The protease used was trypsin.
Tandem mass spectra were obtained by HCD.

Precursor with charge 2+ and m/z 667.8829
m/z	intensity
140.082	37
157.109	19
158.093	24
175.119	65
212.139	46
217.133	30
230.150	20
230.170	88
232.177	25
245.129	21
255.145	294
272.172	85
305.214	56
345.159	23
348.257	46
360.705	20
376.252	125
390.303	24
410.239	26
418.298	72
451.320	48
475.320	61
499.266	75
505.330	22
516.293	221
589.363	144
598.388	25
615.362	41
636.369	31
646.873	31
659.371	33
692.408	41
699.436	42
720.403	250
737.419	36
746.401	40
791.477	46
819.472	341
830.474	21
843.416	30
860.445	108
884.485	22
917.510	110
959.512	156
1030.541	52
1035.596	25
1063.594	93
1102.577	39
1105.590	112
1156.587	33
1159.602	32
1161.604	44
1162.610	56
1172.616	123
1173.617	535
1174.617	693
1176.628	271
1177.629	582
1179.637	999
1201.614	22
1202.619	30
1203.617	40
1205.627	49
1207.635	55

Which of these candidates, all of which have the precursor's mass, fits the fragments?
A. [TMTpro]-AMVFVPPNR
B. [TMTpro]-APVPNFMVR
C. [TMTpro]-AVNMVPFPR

C. b and y ions that find a matching peak: 3 for A, 3 for B and 13 for C.

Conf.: almost certain
Identified fragments:
* 175.119 = y(1)
* 272.172 = y(2)
* 516.293 = y(4)
* 615.362 = y(5)
* 746.401 = y(6)
* 860.445 = y(7)
* 959.512 = y(8)
* 376.252 = b(1)
* 475.320 = b(2)
* 589.363 = b(3)
* 720.403 = b(4)
* 819.472 = b(5)
* 1063.594 = b(7)
* 157.109 = y(1)-H2O
* 158.093 = y(1)-NH3
* 255.145 = y(2)-NH3
* 499.266 = y(4)-NH3
* 843.416 = y(7)-NH3
* 348.257 = a(1)
* 692.408 = a(4)
* 791.477 = a(5)
* 1035.596 = a(7)
* 659.371 = parent-NH3++
* 345.159 = VNM internal
* 305.214 = intact tag